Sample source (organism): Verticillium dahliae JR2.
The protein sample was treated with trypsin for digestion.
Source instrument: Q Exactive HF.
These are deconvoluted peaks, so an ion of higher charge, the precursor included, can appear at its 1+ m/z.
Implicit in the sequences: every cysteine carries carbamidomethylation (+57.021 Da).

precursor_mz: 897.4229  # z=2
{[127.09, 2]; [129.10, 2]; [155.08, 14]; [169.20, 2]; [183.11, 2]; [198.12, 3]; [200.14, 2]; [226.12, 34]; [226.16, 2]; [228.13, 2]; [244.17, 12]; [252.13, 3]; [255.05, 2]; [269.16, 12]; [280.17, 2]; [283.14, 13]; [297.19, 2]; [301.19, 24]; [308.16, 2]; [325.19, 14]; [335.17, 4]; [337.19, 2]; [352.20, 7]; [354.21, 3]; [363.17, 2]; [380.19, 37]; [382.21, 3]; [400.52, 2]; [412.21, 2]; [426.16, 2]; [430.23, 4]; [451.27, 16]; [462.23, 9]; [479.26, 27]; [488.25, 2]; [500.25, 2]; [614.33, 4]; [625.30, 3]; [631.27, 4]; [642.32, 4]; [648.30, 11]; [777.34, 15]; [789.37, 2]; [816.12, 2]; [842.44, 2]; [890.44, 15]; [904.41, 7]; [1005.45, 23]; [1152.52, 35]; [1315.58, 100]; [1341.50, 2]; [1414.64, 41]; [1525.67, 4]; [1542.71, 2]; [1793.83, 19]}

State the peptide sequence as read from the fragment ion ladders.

Precursor (2+) at m/z 897.4229: neutral mass 1792.831 Da.

y series, C-terminal end first, starting from the mass of water plus a proton (19.018):
y2 244.17: +225.15 = maybe K + P; order not shown
y3 301.19: +57.02 = G
y4 430.23: +129.04 = E
y(n) 648.30: +218.07 = maybe A + M(+15.99), or M + S; order not shown
y(n) 777.34: +129.04 = E
y(n) 1005.45: +228.11 = maybe D + L/I, or E + V, or M + P; order not shown
y(n) 1152.52: +147.07 = F
y(n) 1315.58: +163.06 = Y
y(n) 1414.64: +99.06 = V
y(n) 1542.71: +128.07 = Q
Taking the last y ion from MH+ leaves 251.13 = a gap (residues unknown)

Reading the b ions from the N-terminus, with a proton (1.007) as the start:
b2 155.08: +154.07 = maybe G + P; order not shown
b3 252.13: +97.05 = P
b4 380.19: +128.06 = Q
b5 479.26: +99.07 = V
b6 642.32: +163.06 = Y
b8 904.41: +262.09 = maybe D + F, or M + M; order not shown

From b 904.41, y 1005.45 and the neutral mass: 115.01 = D
From b 904.41, y 777.34 and the neutral mass: 113.10 = L/I

Putting the steps together: [154.07]PQVYFDLE[218.07]EG[225.15]. This is not a full sequence. L is written for L/I.

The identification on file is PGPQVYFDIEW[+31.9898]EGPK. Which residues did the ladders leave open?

Gap 154.07 -> PG (154.074)
Gap 218.07 -> W[+31.9898] (218.069)
Gap 225.15 -> PK (225.148)
The peptide's calculated mass is 1792.831 Da.

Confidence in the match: 90%
Interpreted peaks:
1315.58: y10
1414.64: y11
380.19: b4
1152.52: y9
226.12: int(PQ)
479.26: b5
301.19: y3
1005.45: y8
1793.83: parent
451.27: a5
777.34: y6
325.19: int(PQV)
155.08: b2
283.14: int(GPQ)
244.17: y2
648.30: y5
462.23: b5-NH3
352.20: a4
904.41: b8
430.23: y4
631.27: y5-NH3
642.32: b6
614.33: a6
1525.67: y12-NH3
252.13: b3
198.12: int(PQ-CO)
382.21: int(GPQV)
625.30: b6-NH3
226.16: y2-H2O
127.09: a2
200.14: int(QV-CO)
363.17: b4-NH3
426.16: int(YFD)
488.25: int(PQVY)
1542.71: y12
228.13: int(QV)
129.10: y1-H2O
412.21: y4-H2O